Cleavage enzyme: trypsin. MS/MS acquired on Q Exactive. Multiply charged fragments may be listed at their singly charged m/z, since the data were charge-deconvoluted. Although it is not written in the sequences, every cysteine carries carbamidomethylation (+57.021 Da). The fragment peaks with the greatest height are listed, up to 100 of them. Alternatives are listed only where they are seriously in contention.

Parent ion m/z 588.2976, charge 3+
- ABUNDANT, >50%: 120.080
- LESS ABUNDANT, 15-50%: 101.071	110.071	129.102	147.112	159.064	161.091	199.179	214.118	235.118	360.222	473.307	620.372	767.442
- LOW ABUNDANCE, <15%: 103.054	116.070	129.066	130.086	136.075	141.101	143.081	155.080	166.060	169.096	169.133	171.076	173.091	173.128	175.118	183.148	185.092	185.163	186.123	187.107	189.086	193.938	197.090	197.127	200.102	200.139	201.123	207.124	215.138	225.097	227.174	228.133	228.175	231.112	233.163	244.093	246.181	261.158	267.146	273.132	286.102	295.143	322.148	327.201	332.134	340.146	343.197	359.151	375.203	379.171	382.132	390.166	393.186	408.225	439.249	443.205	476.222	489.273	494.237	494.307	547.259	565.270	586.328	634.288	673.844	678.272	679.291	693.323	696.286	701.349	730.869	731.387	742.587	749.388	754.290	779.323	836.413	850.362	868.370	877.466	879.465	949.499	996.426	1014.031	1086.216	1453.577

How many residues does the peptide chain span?
A total of 16 residues.

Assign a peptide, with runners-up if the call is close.
TSDPHSATAQFFINVK
Posterior probability: 0.99
Also possible: -

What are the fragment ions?
147.112 = y1 | 246.181 = y2 | 360.222 = y3 | 473.307 = y4 | 620.372 = y5 | 767.442 = y6 | 189.086 = b2 | 696.286 = b7 | 868.370 = b9 | 996.426 = b10 | 129.102 = y1-H2O | 130.086 = y1-NH3 | 343.197 = y3-NH3 | 949.499 = y8-NH3 | 171.076 = b2-H2O | 286.102 = b3-H2O | 678.272 = b7-H2O | 779.323 = b8-H2O | 390.166 = b8-H2O++ | 850.362 = b9-H2O | 693.323 = b13-H2O++ | 161.091 = a2 | 155.080 = internal-AT-H2O | 173.091 = internal-AT | 186.123 = internal-NV-CO | 200.102 = internal-AQ | 200.139 = internal-IN-CO | 207.124 = internal-PH-CO | 214.118 = internal-NV | 225.097 = internal-HS | 228.133 = internal-IN | 233.163 = internal-FI-CO | 235.118 = internal-PH | 261.158 = internal-FI | 267.146 = internal-FF-CO | 295.143 = internal-FF | 322.148 = internal-PHS | 327.201 = internal-INV | 375.203 = internal-FIN | 393.186 = internal-PHSA | 408.225 = internal-FFI | 494.237 = internal-AQFF | 565.270 = internal-PHSATA | 101.071 = Imm-Q | 110.071 = Imm-H | 120.080 = Imm-F

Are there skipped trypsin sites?
Missed cleavages: none.